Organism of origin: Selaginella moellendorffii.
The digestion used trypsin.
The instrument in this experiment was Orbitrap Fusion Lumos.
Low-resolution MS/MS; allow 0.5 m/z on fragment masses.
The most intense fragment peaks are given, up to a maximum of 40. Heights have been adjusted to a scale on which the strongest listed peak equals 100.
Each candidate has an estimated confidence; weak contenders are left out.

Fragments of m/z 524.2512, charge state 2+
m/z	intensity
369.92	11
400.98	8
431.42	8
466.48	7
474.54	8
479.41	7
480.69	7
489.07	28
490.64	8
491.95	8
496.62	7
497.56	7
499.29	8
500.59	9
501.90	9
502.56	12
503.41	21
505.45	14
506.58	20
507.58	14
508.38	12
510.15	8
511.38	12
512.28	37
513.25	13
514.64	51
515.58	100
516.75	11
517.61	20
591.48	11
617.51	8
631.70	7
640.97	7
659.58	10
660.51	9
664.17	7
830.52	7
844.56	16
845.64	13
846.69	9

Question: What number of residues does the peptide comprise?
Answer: 11 residues.

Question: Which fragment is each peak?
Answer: y5 431.42, y7 659.58, b6 617.51, b9 844.56, p-H2O++ 515.58

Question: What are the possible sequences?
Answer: SDGEEVAGVGK (98%)

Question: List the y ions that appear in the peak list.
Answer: y5 and y7.

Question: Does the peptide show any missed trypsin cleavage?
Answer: None.

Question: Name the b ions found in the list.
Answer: b6 and b9.

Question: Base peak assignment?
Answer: m/z 515.58 is p-H2O++: the whole peptide after loss of water.